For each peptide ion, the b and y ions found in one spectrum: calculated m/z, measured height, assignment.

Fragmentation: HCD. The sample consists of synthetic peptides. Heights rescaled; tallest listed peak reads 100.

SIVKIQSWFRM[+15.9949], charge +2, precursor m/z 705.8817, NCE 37
(166.053) 12.2 = y1
(201.123) 100.0 = b2
(300.192) 14.9 = b3
(322.154) 5.4 = y2
(428.287) 4.1 = b4
(469.223) 6.8 = y3
(541.371) 18.9 = b5
(556.289) 12.2 = y8++
(605.824) 2.7 = y9++
(655.302) 8.1 = y4
(669.429) 1.4 = b6
(742.334) 24.3 = y5
(756.461) 1.4 = b7
(870.393) 43.2 = y6
(983.477) 45.9 = y7
(1111.572) 13.5 = y8
(1210.640) 8.1 = y9

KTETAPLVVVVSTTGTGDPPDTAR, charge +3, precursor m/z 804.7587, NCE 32
(175.119) 7.0 = y1
(246.156) 1.0 = y2
(280.145) 2.0 = y5++
(328.672) 23.0 = y6++
(347.204) 9.0 = y3
(420.745) 8.0 = b8++
(460.240) 1.0 = b4
(462.231) 3.0 = y4
(470.279) 18.0 = b9++
(519.813) 13.0 = b10++
(531.277) 5.0 = b5
(559.283) 7.0 = y5
(569.348) 3.0 = b11++
(612.864) 2.0 = b12++
(656.336) 100.0 = y6
(741.414) 8.0 = b7
(742.422) 3.0 = b15++
(771.363) 2.0 = y7
(786.897) 1.0 = y16++
(828.385) 6.0 = y8
(840.483) 24.0 = b8
(929.432) 4.0 = y9
(939.551) 22.0 = b9
(986.454) 9.0 = y10
(1038.619) 10.0 = b10
(1087.501) 4.0 = y11
(1137.688) 3.0 = b11
(1188.549) 2.0 = y12
(1275.581) 3.0 = y13

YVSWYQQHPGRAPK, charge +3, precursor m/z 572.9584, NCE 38
(147.113) 5.0 = y1
(244.166) 12.0 = y2
(263.139) 17.0 = b2
(313.193) 2.0 = y6++
(315.203) 5.0 = y3
(350.171) 2.0 = b3
(381.722) 3.0 = y7++
(445.751) 2.0 = y8++
(471.304) 3.0 = y4
(509.781) 3.0 = y9++
(528.325) 7.0 = y5
(591.312) 21.0 = y10++
(625.378) 100.0 = y6
(684.352) 7.0 = y11++
(727.868) 28.0 = y12++
(762.437) 30.0 = y7
(777.402) 3.0 = y13++
(890.495) 17.0 = y8
(1018.554) 13.0 = y9
(1181.617) 9.0 = y10

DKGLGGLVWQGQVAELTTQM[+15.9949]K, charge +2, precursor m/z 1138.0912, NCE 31
(147.113) 5.9 = y1
(244.129) 5.9 = b2
(294.148) 38.2 = y2
(301.151) 5.9 = b3
(414.235) 17.7 = b4
(422.207) 17.7 = y3
(471.256) 8.8 = b5
(523.254) 38.2 = y4
(528.278) 8.8 = b6
(624.302) 55.9 = y5
(641.362) 58.8 = b7
(737.386) 29.4 = y6
(740.430) 100.0 = b8
(866.429) 29.4 = y7
(926.509) 41.2 = b9
(937.466) 38.2 = y8
(1036.534) 29.4 = y9
(1054.568) 44.1 = b10
(1080.578) 23.5 = y20++
(1221.614) 52.9 = y11
(1239.648) 20.6 = b12
(1338.716) 23.5 = b13
(1349.673) 23.5 = y12
(1409.754) 17.7 = b14
(1535.752) 47.1 = y13
(1538.796) 5.9 = b15
(1634.821) 5.9 = y14
(1651.880) 5.9 = b16

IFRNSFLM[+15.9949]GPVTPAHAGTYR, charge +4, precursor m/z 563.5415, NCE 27
(175.119) 2.0 = y1
(261.160) 2.0 = b2
(352.677) 8.0 = y6++
(383.206) 8.0 = b6++
(388.196) 1.0 = y7++
(390.540) 24.0 = y11+++
(409.547) 6.0 = y12+++
(436.722) 27.0 = y8++
(439.748) 9.0 = b7++
(458.559) 18.0 = y13+++
(487.246) 38.0 = y9++
(496.251) 20.0 = y4
(513.266) 7.0 = b8++
(536.780) 10.0 = y10++
(541.776) 4.0 = b9++
(567.289) 13.0 = y5
(585.307) 49.0 = y11++
(613.817) 100.0 = y12++
(618.336) 7.0 = b5
(664.335) 5.0 = y18+++
(687.335) 42.0 = y13++
(690.361) 3.0 = b12++
(704.347) 6.0 = y6
(713.358) 13.0 = y19+++
(743.877) 8.0 = y14++
(765.404) 54.0 = b6
(775.385) 6.0 = y7
(872.437) 50.0 = y8
(878.488) 36.0 = b7
(973.485) 10.0 = y9
(1025.524) 7.0 = b8
(1072.553) 2.0 = y10
(1082.545) 6.0 = b9

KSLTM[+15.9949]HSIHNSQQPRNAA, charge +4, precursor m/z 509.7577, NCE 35
(161.092) 5.0 = y2
(216.134) 1.0 = b2
(264.648) 17.0 = y5++
(351.183) 3.0 = b9+++
(357.684) 5.0 = b6++
(389.198) 10.0 = b10+++
(401.200) 4.0 = b7++
(418.208) 18.0 = b11+++
(431.236) 4.0 = y4
(436.223) 1.0 = y8++
(460.894) 17.0 = b12+++
(487.243) 3.0 = y13+++
(493.244) 2.0 = y9++
(503.581) 4.0 = b13+++
(526.271) 10.0 = b9++
(528.289) 100.0 = y5
(561.774) 4.0 = y10++
(569.938) 1.0 = y15+++
(577.301) 2.0 = b5
(583.293) 8.0 = b10++
(587.965) 2.0 = b15+++
(607.632) 3.0 = y16+++
(618.316) 8.0 = y11++
(625.980) 7.0 = b16+++
(626.809) 11.0 = b11++
(636.643) 7.0 = y17+++
(649.659) 5.0 = b17+++
(656.347) 18.0 = y6
(661.832) 3.0 = y12++
(690.838) 9.0 = b12++
(730.361) 3.0 = y13++
(754.867) 1.0 = b13++
(784.406) 6.0 = y7
(854.403) 2.0 = y15++
(871.438) 3.0 = y8
(914.476) 2.0 = b8
(985.481) 1.0 = y9

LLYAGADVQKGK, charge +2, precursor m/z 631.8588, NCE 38
(147.113) 6.0 = y1
(204.134) 21.0 = y2
(227.175) 100.0 = b2
(332.229) 48.0 = y3
(337.695) 2.0 = y6++
(373.214) 4.0 = y7++
(390.239) 16.0 = b3
(401.725) 13.0 = y8++
(437.243) 16.0 = y9++
(460.288) 28.0 = y4
(461.276) 5.0 = b4
(518.775) 10.0 = y10++
(559.356) 30.0 = y5
(575.317) 2.0 = y11++
(674.383) 21.0 = y6
(745.420) 14.0 = y7
(802.442) 80.0 = y8
(803.430) 21.0 = b8
(873.479) 72.0 = y9
(1036.542) 52.0 = y10
(1149.626) 3.0 = y11

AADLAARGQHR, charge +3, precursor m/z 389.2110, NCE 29
(143.081) 15.0 = b2
(175.119) 13.0 = y1
(258.108) 8.0 = b3
(362.702) 6.0 = y6++
(398.220) 24.0 = y7++
(454.762) 40.0 = y8++
(497.258) 3.0 = y4
(512.276) 100.0 = y9++
(547.794) 44.0 = y10++

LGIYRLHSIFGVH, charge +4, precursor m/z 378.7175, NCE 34
(156.077) 100.0 = y1
(171.113) 4.0 = b2
(255.145) 8.0 = y2
(312.167) 10.0 = y3
(427.256) 2.0 = b7++
(459.235) 15.0 = y4
(470.772) 3.0 = b8++
(572.319) 2.0 = y5
(603.361) 4.0 = b5
(614.833) 3.0 = y10++
(659.351) 2.0 = y6

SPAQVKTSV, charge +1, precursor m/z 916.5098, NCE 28
(185.092) 5.0 = b2
(256.129) 7.0 = b3
(306.166) 2.0 = y3
(384.188) 72.0 = b4
(434.261) 57.0 = y4
(483.256) 100.0 = b5
(533.329) 27.0 = y5
(611.351) 51.0 = b6
(661.388) 15.0 = y6
(712.399) 74.0 = b7
(732.425) 10.0 = y7
(799.431) 37.0 = b8
(829.478) 5.0 = y8

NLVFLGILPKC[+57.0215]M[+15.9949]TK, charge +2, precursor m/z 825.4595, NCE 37
(147.113) 4.0 = y1
(228.134) 97.0 = b2
(248.160) 3.0 = y2
(327.203) 100.0 = b3
(395.196) 6.0 = y3
(474.271) 9.0 = b4
(532.286) 2.0 = y9++
(555.227) 18.0 = y4
(587.355) 2.0 = b5
(588.828) 2.0 = y10++
(644.377) 5.0 = b6
(683.321) 5.0 = y5
(752.407) 2.0 = b13++
(780.374) 68.0 = y6
(893.458) 16.0 = y7
(1006.542) 3.0 = y8
(1063.564) 18.0 = y9
(1176.648) 7.0 = y10
(1323.716) 7.0 = y11